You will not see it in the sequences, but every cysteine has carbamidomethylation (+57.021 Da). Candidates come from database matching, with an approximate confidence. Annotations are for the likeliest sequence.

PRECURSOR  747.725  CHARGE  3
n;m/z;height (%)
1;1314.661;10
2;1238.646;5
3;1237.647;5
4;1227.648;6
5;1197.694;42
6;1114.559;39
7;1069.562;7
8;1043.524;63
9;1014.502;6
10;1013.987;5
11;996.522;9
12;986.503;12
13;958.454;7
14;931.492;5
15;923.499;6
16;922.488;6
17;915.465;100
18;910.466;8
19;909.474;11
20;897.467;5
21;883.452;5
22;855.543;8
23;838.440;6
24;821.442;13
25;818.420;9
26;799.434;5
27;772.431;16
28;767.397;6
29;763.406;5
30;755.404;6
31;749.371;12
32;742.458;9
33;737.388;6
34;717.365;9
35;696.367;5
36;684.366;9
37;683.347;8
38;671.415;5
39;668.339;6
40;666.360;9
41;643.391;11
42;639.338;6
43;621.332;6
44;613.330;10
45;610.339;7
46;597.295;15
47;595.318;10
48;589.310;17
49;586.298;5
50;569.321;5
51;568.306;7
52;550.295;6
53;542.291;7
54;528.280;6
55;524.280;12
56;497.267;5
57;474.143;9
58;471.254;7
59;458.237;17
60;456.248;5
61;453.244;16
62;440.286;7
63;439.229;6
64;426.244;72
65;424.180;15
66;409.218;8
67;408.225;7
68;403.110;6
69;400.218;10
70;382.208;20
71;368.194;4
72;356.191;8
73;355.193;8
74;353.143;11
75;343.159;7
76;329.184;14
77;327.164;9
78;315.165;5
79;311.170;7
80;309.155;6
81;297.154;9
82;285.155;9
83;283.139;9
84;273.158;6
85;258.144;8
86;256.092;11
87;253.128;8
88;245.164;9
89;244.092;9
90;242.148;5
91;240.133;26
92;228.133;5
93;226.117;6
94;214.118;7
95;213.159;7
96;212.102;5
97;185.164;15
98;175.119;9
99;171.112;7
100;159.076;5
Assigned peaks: 175.119 (y1 +R) | 426.244 (y4 +PPG) | 589.310 (y5 +Y) | 717.365 (y6 +Q) | 818.420 (y7 +T) | 915.465 (y8 +P) | 458.237 (y8++) | 986.503 (y9 +A) | 1043.524 (y10 +G) | 1114.559 (y11 +A) | 1227.648 (y12 +I) | 159.076 (b2 +GT) | 258.144 (b3 +V) | 329.184 (b4 +A) | 400.218 (b5 +A) | 471.254 (b6 +A) | 542.291 (b7 +A) | 613.330 (b8 +A) | 684.366 (b9 +A) | 755.404 (b10 +A) | 409.218 (y4-NH3) | 240.133 (b3-H2O) | 311.170 (b4-H2O) | 382.208 (b5-H2O) | 453.244 (b6-H2O) | 524.280 (b7-H2O) | 595.318 (b8-H2O) | 666.360 (b9-H2O) | 737.388 (b10-H2O) | 838.440 (b11-H2O) | 909.474 (b12-H2O) | 1237.647 (b16-H2O) | 171.112 (VA internal) | 214.118 (AAA internal) | 226.117 (GAP internal) | 242.148 (VAA internal) | 285.155 (AAAA internal) | 297.154 (AGAP internal) | 309.155 (PTQ-H2O internal) | 315.165 (AAAT internal) | 327.164 (PTQ internal) | 1238.646 (b16-H2O M+1)
Peptide: GTVAAAAAAATASIAGAPTQYPPGR (prob. 99%)
Chemical formula: C97H157N29O32
Calculated monoisotopic mass: 2240.1549 Da
Matched intensity: 57%

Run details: organism=Homo sapiens. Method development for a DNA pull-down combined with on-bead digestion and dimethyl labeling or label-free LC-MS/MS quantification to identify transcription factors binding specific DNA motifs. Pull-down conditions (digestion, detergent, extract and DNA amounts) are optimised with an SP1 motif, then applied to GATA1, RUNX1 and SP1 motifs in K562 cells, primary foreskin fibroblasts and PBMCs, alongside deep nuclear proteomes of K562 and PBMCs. Sample conditions: strain: K562; treatment: none (nuclear proteome); extract: nuclear extract, FASP digest; method: label-free, SAX fractionation; fraction: SAX pH 11. Digestion protease: trypsin. Ion dissociation was performed by HCD.